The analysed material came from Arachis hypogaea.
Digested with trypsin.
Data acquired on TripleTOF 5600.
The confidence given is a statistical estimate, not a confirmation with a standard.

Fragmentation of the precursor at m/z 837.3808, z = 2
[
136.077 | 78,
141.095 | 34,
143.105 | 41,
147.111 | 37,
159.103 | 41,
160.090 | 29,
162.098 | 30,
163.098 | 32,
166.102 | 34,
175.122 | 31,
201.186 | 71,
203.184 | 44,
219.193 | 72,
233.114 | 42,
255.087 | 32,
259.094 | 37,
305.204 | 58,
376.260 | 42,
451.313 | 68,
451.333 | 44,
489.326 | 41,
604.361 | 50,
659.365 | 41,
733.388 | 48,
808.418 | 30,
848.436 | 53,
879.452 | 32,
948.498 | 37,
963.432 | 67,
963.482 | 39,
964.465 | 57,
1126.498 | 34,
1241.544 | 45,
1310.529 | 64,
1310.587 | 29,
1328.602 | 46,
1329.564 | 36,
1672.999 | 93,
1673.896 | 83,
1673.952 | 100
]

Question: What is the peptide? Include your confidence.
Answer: [iTRAQ8plex]-ALDEDDYDSLVD (0.99)

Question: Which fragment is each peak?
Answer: 136.077 [imm. Y], 848.436 [b5], 604.361 [b3], 1328.602 [b9], 1241.544 [b8], 233.114 [y2], 489.326 [b2], 1126.498 [b7], 1310.587 [b9-H2O]

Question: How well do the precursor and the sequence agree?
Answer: Taking 837.3884 as the calculated m/z, the error equals -9.1 ppm.

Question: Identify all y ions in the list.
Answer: y2.